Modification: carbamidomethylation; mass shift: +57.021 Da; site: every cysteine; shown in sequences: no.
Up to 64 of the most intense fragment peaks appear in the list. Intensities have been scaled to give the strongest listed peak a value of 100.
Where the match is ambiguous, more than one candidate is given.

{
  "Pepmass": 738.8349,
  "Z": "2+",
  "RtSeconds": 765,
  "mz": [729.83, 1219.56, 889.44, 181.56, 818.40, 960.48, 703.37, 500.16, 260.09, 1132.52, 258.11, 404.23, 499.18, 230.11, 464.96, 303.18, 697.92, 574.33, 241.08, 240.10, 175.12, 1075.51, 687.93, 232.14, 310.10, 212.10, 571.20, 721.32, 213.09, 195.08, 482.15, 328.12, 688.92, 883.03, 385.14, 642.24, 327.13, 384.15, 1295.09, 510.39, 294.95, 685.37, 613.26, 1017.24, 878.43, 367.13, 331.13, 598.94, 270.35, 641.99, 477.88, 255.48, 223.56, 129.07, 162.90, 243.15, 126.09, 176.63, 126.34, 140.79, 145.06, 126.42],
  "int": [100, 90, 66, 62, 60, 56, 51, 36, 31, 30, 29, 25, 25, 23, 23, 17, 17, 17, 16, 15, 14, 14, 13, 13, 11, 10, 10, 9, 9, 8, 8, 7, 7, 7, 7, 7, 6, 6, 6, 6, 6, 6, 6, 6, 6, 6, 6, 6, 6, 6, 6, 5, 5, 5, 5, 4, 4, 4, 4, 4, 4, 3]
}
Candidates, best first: {"QESGDAADEK(ac)TAGR": "secure"}
Calculated monoisotopic mass: 1475.6488 Da; Mass error: +4.3 ppm; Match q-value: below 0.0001; Source protein: Transcriptional activator protein DAL81 (DAL81, P21657); Protein's organism: Saccharomyces cerevisiae; Precursor neutral mass: 1475.655 Da; Order not fixed by the main ion series: Q1-E2
Annotated peaks: 126.09 (Imm-K(ac)-NH3), 129.07 (AG internal), 145.06 (SG internal), 175.12 (y(1)), 230.11 (a(2)), 232.14 (y(2)), 240.10 (b(2)-H2O), 241.08 (b(2)-NH3), 258.11 (b(2)), 260.09 (SGD internal), 303.18 (y(3)), 327.13 (b(3)-H2O), 328.12 (b(3)-NH3), 331.13 (SGDA internal), 384.15 (b(4)-H2O), 385.14 (b(4)-NH3), 404.23 (y(4)), 499.18 (b(5)-H2O), 500.16 (b(5)-NH3), 571.20 (b(6)-NH3), 574.33 (y(5)), 642.24 (b(7)-NH3), 685.37 (y(6)-H2O), 703.37 (y(6)), 729.83 (parent-H2O(2+)), 818.40 (y(7)), 889.44 (y(8)), 960.48 (y(9)), 1075.51 (y(10)), 1132.52 (y(11)), 1219.56 (y(12))

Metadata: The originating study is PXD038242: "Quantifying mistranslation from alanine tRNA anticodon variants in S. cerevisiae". Material from Saccharomyces cerevisiae was analysed. Enzyme used for proteolysis: trypsin. Fragmentation by HCD; spectra measured on Orbitrap Eclipse.